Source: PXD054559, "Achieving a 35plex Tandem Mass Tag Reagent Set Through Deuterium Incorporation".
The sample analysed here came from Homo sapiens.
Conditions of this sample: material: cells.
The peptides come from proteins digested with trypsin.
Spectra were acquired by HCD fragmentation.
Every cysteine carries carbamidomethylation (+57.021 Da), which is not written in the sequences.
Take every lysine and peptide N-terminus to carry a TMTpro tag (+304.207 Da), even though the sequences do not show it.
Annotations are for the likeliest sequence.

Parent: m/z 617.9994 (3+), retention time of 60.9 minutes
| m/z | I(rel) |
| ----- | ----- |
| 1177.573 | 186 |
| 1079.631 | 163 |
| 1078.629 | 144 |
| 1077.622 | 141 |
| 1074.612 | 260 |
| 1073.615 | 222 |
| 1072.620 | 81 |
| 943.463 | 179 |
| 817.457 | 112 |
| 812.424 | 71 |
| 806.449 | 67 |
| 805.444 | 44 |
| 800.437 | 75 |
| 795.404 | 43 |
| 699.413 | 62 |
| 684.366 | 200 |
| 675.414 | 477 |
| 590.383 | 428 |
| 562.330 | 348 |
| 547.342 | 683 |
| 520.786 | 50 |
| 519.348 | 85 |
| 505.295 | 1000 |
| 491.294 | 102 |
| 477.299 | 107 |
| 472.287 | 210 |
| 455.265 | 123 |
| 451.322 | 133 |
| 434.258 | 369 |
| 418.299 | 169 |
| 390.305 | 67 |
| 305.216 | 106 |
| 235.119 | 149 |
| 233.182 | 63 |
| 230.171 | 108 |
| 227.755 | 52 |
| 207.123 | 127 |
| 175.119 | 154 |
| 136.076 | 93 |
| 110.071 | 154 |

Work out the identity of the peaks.
- y1 +R, 175.119
- y4 +SPL, 472.287
- y6 +PD, 684.366
- y7 +Q, 812.424
- y8 +M, 943.463
- y10 +PH, 1177.573
- b1 +W, 491.294
- b2 +A, 562.330
- b3 +I, 675.414
- b5(2+) +PH, 455.265
- b6(2+) +M, 520.786
- y7-NH3, 795.404
- Imm-H, 110.071
- tag ion, 305.216

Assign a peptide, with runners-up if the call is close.
  WAIPHMQPDSPLR [99%]

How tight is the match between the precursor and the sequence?
theoretical_mz=618.0001; error=-1.2 ppm.

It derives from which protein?
Retrotransposon Gag-like protein 6 (RTL6, Q6ICC9), residues 151 to 163.

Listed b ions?
b1, b2, b3, b5 and b6.

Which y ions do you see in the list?
y1, y4, y6, y7, y8 and y10.